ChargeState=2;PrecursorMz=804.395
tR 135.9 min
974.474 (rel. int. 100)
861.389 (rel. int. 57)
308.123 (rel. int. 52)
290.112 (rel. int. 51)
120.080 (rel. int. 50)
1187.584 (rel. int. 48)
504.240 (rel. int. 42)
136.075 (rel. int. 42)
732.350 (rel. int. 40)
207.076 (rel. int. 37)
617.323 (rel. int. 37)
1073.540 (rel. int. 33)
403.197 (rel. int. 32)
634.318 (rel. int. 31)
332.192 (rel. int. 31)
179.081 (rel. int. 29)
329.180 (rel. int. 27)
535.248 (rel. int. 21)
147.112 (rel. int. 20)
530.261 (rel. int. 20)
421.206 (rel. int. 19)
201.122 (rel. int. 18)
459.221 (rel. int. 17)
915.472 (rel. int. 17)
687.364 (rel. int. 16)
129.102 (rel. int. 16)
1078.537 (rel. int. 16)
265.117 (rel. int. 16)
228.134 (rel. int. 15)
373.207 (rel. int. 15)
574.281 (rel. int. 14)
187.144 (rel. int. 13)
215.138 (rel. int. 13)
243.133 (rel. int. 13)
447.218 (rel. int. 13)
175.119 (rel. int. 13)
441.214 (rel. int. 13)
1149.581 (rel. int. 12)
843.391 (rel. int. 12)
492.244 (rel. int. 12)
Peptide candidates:
1) [Carbamyl]-YTLNVLEDLGDGQK (prob. 0.99)
Mods: carbamylation on the N-terminus
Elemental formula: C69H110N18O26
Monoisotopic mass: 1606.7839 Da
Bond coverage: 12 of 13
Protein: Plastin-3 (PLS3, P13797)
Position in protein: 505-518
Measured neutral mass: 1606.775 Da
Order not shown by the fragments: G12-Q13
Assignments:
129.10,y1-H2O
136.08,immonium Y
147.11,y1
179.08,a1
187.14,internal-TL-CO
207.08,b1
215.14,internal-TL
228.13,internal-LN
243.13,internal-LE
290.11,b2-H2O
308.12,b2
329.18,internal-TLN
332.19,y3
403.20,b3-H2O
421.21,b3
447.22,y4
504.24,y5
535.25,b4
617.32,y6
634.32,b5
732.35,y7
861.39,y8
974.47,y9
1073.54,y10
1187.58,y11

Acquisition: The sample was prepared from Homo sapiens. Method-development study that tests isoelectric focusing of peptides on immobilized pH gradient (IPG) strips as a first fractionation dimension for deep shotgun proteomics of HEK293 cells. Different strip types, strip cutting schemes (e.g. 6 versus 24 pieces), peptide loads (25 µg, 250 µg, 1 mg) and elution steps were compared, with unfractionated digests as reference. Sample conditions: run type: fraction series; strain: HEK293; material: cells; dose: 1 mg peptide; fraction: 01. Peptides were produced with trypsin as the protease. Fragmented by HCD.